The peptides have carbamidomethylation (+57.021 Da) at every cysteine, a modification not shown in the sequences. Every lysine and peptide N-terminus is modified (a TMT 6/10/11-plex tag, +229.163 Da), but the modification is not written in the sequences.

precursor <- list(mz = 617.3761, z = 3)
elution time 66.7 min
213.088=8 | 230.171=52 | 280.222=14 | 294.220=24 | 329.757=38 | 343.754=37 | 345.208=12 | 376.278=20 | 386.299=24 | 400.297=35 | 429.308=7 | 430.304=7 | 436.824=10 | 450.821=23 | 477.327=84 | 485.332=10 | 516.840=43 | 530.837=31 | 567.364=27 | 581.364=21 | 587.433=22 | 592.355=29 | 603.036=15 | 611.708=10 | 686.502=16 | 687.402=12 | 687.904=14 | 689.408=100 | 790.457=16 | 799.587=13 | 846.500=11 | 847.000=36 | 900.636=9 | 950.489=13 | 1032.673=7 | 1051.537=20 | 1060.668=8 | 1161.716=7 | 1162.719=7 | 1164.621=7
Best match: KVITCTPDTK [99%]
PTMs: only the fixed ones
Elemental formula: C73[13C]12H147N16[15N]3O23S
Bonds covered: 9 of 9
Species: Desulfitobacterium hafniense
Order not shown by the fragments: none
Peak identities:
213.088=8 [int. PD] | 230.171=52 [whole tag] | 280.222=14 [unknown] | 294.220=24 [b(1)^2+] | 329.757=38 [unknown] | 343.754=37 [b(2)^2+] | 345.208=12 [y(4)^2+] | 376.278=20 [y(1)] | 386.299=24 [unknown] | 400.297=35 [b(3)^2+] | 429.308=7 [unknown] | 430.304=7 [unknown] | 436.824=10 [unknown] | 450.821=23 [b(4)^2+] | 477.327=84 [y(2)] | 485.332=10 [unknown] | 516.840=43 [unknown] | 530.837=31 [b(5)^2+] | 567.364=27 [unknown] | 581.364=21 [b(6)^2+] | 587.433=22 [b(1)] | 592.355=29 [y(3)] | 603.036=15 [unknown] | 611.708=10 [parent-NH3^3+] | 686.502=16 [b(2)] | 687.402=12 [b(8)^2+] | 687.904=14 [b(8)^2+ M+1] | 689.408=100 [y(4)] | 790.457=16 [y(5)] | 799.587=13 [b(3)] | 846.500=11 [unknown] | 847.000=36 [unknown] | 900.636=9 [b(4)] | 950.489=13 [y(6)] | 1032.673=7 [a(5)] | 1051.537=20 [y(7)] | 1060.668=8 [b(5)] | 1161.716=7 [b(6)] | 1162.719=7 [b(6) M+1] | 1164.621=7 [y(8)]

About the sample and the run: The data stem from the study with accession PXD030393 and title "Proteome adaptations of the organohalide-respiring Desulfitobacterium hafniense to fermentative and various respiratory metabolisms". Sample species: Desulfitobacterium hafniense DCB-2. Recorded for this sample: strain: DCB-2; material: cells; extract: OFF-Gel peptide fraction; fraction: 11. Digestion enzyme: trypsin. Mass spectrometer Orbitrap Fusion Lumos, fragmentation HCD.